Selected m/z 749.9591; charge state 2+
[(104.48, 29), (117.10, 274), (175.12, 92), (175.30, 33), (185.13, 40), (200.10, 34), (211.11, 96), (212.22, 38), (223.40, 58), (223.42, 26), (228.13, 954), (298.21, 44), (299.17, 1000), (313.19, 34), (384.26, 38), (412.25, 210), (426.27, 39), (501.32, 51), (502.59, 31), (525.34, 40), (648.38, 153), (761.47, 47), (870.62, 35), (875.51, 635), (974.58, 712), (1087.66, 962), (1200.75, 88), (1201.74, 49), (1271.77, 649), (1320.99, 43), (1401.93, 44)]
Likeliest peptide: VQAILVNLFGGIVR
Estimated confidence: high, 99%
Other possibilities: none close
Modifications: none | Calculated monoisotopic mass: 1497.9031 Da | Explained intensity: 90% | Taxon: Nitrososphaera viennensis | Precursor neutral mass: 1497.904 Da
Interpreted peaks:
y(1): 175.12
y(5): 501.32
y(6): 648.38
y(7): 761.47
y(8): 875.51
y(9): 974.58
y(10): 1087.66
y(11): 1200.75
y(12): 1271.77
b(2): 228.13
b(3): 299.17
b(4): 412.25
b(5): 525.34
b(2)-NH3: 211.11
a(4): 384.26
int. AI: 185.13
int. QA: 200.10
int. AIL: 298.21
int. QAI: 313.19
int. QAIL: 426.27

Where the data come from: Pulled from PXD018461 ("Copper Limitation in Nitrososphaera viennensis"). Origin (species): Nitrososphaera viennensis EN76. Recorded for this sample: strain: EN76; material: cells; treatment: copper limitation (TETA chelator); time: 13 days; extract: TRIzol protein extract. The proteins underwent trypsin digestion. The peptides were measured on Q Exactive Plus. Multiply charged fragments may be listed at their singly charged m/z, since the data were charge-deconvoluted.